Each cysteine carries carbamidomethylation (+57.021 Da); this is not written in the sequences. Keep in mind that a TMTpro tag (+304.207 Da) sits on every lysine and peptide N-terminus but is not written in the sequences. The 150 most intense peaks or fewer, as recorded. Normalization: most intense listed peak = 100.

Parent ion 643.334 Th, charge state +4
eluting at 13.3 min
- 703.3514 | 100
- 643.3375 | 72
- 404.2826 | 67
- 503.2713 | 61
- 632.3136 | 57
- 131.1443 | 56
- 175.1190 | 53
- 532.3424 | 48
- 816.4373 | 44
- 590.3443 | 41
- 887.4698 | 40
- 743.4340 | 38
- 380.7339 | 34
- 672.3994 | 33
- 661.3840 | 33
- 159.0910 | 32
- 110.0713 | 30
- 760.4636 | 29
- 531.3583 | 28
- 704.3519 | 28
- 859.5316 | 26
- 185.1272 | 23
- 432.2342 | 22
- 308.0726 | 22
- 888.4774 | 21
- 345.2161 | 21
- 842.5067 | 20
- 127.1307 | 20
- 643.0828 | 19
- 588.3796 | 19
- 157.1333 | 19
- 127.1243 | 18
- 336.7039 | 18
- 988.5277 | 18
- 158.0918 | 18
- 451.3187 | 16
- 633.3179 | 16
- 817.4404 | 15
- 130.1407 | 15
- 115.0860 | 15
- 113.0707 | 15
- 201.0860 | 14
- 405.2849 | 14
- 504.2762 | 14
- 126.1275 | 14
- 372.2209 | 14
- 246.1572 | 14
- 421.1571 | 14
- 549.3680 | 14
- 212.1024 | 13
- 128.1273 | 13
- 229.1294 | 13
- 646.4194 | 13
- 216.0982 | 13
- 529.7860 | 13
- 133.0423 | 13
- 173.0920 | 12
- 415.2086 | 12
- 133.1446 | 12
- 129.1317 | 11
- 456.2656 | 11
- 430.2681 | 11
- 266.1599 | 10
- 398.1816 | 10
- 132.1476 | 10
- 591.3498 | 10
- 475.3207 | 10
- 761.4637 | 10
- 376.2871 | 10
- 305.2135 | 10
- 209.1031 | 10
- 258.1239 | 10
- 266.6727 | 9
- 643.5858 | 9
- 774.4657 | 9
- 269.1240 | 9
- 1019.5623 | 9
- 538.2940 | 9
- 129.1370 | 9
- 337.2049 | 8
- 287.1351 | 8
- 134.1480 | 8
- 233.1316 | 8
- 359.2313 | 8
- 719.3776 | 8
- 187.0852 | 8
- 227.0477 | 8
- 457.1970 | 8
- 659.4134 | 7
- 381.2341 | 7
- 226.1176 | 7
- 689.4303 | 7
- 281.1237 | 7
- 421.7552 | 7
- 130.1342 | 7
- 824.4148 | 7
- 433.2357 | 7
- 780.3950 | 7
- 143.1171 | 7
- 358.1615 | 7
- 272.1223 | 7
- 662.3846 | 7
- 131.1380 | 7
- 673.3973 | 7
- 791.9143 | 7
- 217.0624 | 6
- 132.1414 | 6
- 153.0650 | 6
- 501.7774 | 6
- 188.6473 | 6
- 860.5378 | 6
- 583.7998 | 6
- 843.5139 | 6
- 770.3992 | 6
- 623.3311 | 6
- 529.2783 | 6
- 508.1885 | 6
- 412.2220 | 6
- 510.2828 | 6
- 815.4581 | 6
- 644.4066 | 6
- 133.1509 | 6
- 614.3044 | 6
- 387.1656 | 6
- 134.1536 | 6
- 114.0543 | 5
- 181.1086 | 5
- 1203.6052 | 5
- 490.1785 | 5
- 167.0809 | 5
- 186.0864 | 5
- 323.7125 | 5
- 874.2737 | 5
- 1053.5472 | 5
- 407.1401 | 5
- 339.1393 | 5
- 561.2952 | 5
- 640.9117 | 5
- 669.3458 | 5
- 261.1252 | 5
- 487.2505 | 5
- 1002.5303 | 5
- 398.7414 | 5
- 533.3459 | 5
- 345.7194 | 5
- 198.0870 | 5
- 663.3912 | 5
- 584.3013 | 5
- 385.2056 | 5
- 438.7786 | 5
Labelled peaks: y6 at 703.3514; prec++++ isotope at 643.3375; b1 at 404.2826; y4 at 503.2713; y5 at 632.3136; reporter ion at 131.1443; y1 at 175.1190; y7 at 816.4373; y8 at 887.4698; b4-NH3 at 743.4340; b4++ at 380.7339; b3-NH3 at 672.3994; Imm-W at 159.0910; b4 at 760.4636; y6 isotope at 704.3519; b5 at 859.5316; AI internal at 185.1272; y3 at 432.2342; CM(+15.99) internal at 308.0726; y8 isotope at 888.4774; b3++ at 345.2161; b5-NH3 at 842.5067; reporter ion at 127.1307; prec++++ at 643.0828; AI-CO internal at 157.1333; reporter ion at 127.1243; b3-NH3++ at 336.7039; y9 at 988.5277; y1-NH3 at 158.0918; y5 isotope at 633.3179; y7 isotope at 817.4404; reporter ion at 130.1407; AE internal at 201.0860; b1 isotope at 405.2849; y4 isotope at 504.2762; reporter ion at 126.1275; b4-NH3++ at 372.2209; y2 at 246.1572; CM(+15.99)L internal at 421.1571; reporter ion at 128.1273; y2-NH3 at 229.1294; NT internal at 216.0982; Imm-C(cam) at 133.0423; TA internal at 173.0920; y3-NH3 at 415.2086; reporter ion at 133.1446; reporter ion at 129.1317; b5++ at 430.2681; reporter ion at 132.1476; b4 isotope at 761.4637; a1 at 376.2871; cleaved tag at 305.2135; AW internal at 258.1239; prec++++ 2nd isotope at 643.5858; b6 at 1019.5623; reporter ion at 129.1370; b3-NH3++ isotope at 337.2049; reporter ion at 134.1480; M(+15.99)L-CO internal at 233.1316; b4++ isotope at 381.2341; b3 at 689.4303; b5-NH3++ at 421.7552; reporter ion at 130.1342; y3 isotope at 433.2357; AEA internal at 272.1223; reporter ion at 131.1380; b3-NH3 isotope at 673.3973; reporter ion at 132.1414; b6-NH3++ at 501.7774; b5 isotope at 860.5378; b7++ at 583.7998; b5-NH3 isotope at 843.5139; CM(+15.99)LS internal at 508.1885; b6++ at 510.2828; reporter ion at 133.1509; y5-H2O at 614.3044; EAW internal at 387.1656; reporter ion at 134.1536; y11 at 1203.6052; VCM(+15.99) internal at 407.1401; M(+15.99)L internal at 261.1252; b6-NH3 at 1002.5303; b3++ isotope at 345.7194; NT-H2O internal at 198.0870; b7++ isotope at 584.3013; AIAE internal at 385.2056
Hits:
#1 VQ(+0.98)RAVCM(+15.99)LSNTTAIAEAWAR via the M+1 peak (prob. 90%)
PTMs: deamidation on Q2 and oxidation on M7
Chemical formula: C103[13C]7H182N30[15N]2O34S2
Intensity explained: 71%
Bonds covered: 16 of 19

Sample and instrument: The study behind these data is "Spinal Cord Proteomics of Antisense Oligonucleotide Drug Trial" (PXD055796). Source organism: Homo sapiens. Sample conditions: run type: fraction series; material: spinal cord tissue; extract: high-pH reversed-phase peptide fraction; fraction: 24. Protease for the digest: trypsin. Instrument: Orbitrap Astral (fragmentation by HCD).